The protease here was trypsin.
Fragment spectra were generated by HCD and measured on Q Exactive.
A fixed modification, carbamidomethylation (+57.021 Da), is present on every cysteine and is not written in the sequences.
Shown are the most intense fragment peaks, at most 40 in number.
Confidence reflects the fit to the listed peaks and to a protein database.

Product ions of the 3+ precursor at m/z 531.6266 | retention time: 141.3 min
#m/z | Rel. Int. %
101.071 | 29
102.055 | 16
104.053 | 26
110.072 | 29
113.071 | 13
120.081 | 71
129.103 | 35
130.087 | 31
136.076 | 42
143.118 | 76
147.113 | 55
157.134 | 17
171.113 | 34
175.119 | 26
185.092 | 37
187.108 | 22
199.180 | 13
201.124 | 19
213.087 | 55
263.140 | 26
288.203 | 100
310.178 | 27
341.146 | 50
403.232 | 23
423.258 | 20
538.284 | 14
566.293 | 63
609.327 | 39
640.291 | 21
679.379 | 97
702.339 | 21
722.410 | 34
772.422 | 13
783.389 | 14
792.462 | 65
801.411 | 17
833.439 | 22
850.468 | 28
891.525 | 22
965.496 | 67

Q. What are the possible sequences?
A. AVGTSTGQVLLYDLR, probability 0.99

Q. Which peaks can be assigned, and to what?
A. imm(Q) at 101.07, imm(Y) at 136.08, a2 at 143.12, b2 at 171.11, y1 at 175.12, y2 at 288.20, y3 at 403.23, y4 at 566.29, y5 at 679.38, b8 at 702.34, y6 at 792.46, b9 at 801.41, y7 at 891.53

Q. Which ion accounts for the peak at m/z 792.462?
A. m/z 792.462 is identified as y6, representing the last 6 residues (LLYDLR), charge 1+.